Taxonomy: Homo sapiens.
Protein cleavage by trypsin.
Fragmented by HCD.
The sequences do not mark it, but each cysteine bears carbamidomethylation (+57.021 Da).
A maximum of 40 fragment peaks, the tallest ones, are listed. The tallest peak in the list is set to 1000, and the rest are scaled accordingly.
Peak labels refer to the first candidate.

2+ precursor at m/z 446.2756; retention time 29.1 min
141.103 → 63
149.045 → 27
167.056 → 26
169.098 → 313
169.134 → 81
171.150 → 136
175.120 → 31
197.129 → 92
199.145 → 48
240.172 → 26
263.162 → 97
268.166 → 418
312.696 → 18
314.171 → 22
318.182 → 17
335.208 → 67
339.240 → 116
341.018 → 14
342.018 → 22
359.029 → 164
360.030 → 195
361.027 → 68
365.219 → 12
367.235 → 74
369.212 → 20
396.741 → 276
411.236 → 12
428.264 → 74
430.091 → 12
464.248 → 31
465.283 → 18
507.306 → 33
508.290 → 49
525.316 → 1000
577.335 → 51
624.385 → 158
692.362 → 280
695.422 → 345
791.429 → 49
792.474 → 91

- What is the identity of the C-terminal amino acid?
  Arginine [R].

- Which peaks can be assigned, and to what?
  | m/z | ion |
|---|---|
| 175.120 | y1 |
| 428.264 | y4 |
| 525.316 | y5 |
| 263.162 | y5^2 |
| 624.385 | y6 |
| 312.696 | y6^2 |
| 695.422 | y7 |
| 792.474 | y8 |
| 396.741 | y8^2 |
| 197.129 | b2 |
| 268.166 | b3 |
| 367.235 | b4 |
| 411.236 | y4-17 |
| 508.290 | y5-17 |
| 169.134 | a2 |
| 240.172 | a3 |
| 339.240 | a4 |
| 141.103 | PA-28 internal |
| 169.098 | PA internal |
| 365.219 | PAVP internal |

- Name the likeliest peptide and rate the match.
  VPAVPPGVR (firm, 99%)

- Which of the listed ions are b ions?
  b2, b3 and b4.